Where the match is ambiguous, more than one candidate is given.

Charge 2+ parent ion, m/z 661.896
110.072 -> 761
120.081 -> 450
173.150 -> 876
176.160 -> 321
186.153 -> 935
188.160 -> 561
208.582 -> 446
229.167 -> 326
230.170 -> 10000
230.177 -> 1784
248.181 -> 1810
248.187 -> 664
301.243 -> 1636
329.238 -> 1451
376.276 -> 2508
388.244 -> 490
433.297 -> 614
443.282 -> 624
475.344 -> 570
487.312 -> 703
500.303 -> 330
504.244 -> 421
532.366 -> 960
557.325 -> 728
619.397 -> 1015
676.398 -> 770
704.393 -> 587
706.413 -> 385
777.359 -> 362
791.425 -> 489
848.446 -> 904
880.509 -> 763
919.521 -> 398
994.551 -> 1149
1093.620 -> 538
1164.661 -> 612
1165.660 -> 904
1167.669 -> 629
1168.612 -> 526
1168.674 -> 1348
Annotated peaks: 376.28 is y1+ +K[TMT6plex], 475.34 is y2+ +V, 532.37 is y3+ +G, 619.40 is y4+ +S, 880.51 is y7+ +GGF, 994.55 is y8+ +N, 329.24 is b1+ +[TMT6plex]-V, 443.28 is b2+ +N, 500.30 is b3+ +G, 557.33 is b4+ +G, 704.39 is b5+ +F, 791.43 is b6+ +S, 848.45 is b7+ +G, 301.24 is a1+, 676.40 is a5+, 120.08 is immonium F, 230.17 is cleaved tag
Peptide matches:
1. [TMT6plex]-VNGGFSGVK[TMT6plex] [almost certain]
Modifications: a TMT 6/10/11-plex tag on the N-terminus and a TMT 6/10/11-plex tag on K9
Elemental formula: C54[13C]8H101N13[15N]2O16
Monoisotopic mass: 1321.7760 Da
Share of listed intensity explained: 60%
Bonds covered: 8 of 8
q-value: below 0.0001
Observed mass: 1321.777 Da
Residues the ladder does not order: none

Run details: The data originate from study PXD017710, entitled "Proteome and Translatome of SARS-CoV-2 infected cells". Species: Homo sapiens. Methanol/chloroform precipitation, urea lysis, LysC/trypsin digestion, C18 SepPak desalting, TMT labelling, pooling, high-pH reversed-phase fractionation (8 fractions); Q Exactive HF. Conditions of this sample: run type: fraction series; material: cells; fraction: 6. Enzymatic digestion was performed using trypsin. Instrument used: Q Exactive HF. Fragmentation used: HCD.